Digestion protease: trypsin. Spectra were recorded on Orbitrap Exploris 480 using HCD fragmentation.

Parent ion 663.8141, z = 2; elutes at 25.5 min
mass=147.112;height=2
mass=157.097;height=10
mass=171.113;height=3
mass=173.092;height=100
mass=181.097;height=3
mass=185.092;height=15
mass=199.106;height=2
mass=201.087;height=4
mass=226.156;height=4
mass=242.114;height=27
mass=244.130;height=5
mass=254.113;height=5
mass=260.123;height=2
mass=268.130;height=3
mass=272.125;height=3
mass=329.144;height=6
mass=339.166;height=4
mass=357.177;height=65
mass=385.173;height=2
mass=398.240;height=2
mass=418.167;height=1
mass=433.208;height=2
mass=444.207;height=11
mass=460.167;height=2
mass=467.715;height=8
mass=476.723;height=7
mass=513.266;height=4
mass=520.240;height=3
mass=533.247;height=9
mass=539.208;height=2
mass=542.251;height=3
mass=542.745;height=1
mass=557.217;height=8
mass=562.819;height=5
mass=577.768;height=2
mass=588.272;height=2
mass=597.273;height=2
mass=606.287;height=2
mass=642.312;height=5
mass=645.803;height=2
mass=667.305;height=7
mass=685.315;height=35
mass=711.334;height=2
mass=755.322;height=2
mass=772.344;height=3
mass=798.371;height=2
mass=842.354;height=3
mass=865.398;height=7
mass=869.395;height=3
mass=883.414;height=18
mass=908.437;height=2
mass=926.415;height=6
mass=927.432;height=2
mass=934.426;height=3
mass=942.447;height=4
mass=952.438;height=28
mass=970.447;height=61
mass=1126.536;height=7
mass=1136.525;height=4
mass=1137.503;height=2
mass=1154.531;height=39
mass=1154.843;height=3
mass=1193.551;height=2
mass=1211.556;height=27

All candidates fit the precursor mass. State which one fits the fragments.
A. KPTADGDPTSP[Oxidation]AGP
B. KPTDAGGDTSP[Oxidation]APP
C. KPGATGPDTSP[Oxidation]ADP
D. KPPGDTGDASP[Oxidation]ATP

The answer is A, KPTADGDPTSP[Oxidation]AGP. Matched b and y ions stand at 15 for A, 4 for B, 3 for C and 5 for D.

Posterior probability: 0.90
Assigned peaks: y2 at 173.092, y3 at 244.130, y4 at 357.177, y5 at 444.207, y7 at 642.312, b2 at 226.156, b4 at 398.240, b5 at 513.266, b7 at 685.315, b9 at 883.414, b10 at 970.447, b11^2+ at 542.251, b12 at 1154.531, b12^2+ at 577.768, b13 at 1211.556, y4-H2O at 339.166, b7-H2O at 667.305, b9-H2O at 865.398, b9-H2O^2+ at 433.208, b10-H2O at 952.438, b10-H2O^2+ at 476.723, b11-H2O^2+ at 533.247, b12-H2O at 1136.525, b12-NH3 at 1137.503, b13-H2O at 1193.551, b13-H2O^2+ at 597.273, a10 at 942.447, a12 at 1126.536, int(P[Oxidation]A-CO) at 157.097, int(PT-CO) at 171.113, int(PT-H2O) at 181.097, int(P[Oxidation]A) at 185.092, int(PT) at 199.106, int(SP[Oxidation]) at 201.087, int(P[Oxidation]AG) at 242.114, int(SP[Oxidation]A-H2O) at 254.113, int(SP[Oxidation]A) at 272.125, int(SP[Oxidation]AG) at 329.144, int(PTAD) at 385.173, int(PTADGD) at 557.217